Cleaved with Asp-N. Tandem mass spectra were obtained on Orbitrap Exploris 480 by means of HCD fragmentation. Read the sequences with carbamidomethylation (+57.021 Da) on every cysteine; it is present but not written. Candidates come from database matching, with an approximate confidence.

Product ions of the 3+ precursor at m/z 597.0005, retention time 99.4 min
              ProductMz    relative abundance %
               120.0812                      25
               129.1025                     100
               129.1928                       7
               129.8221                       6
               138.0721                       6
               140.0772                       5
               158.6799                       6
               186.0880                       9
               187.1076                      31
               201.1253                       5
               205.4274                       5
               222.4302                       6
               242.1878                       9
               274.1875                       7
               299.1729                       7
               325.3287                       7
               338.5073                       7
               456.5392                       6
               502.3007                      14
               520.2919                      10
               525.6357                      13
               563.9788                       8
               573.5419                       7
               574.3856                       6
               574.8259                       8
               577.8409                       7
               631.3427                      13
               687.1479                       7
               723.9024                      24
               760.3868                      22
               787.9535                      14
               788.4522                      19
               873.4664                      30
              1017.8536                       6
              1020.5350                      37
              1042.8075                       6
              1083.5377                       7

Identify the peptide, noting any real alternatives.
DVKGQLKFLEELDRV (confidence 99%)

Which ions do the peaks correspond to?
1020.5350 [y8+], 187.1076 [a2+], 873.4664 [y7+], 120.0812 [imm. F], 723.9024 [y12++], 760.3868 [y6+], 788.4522 [y13++ isotope], 787.9535 [y13++], 502.3007 [y4+], 525.6357 [y13+++], 631.3427 [y5+], 186.0880 [int. GQ], 242.1878 [int. LK], 574.8259 [y9++], 274.1875 [y2+], 299.1729 [int. GQL]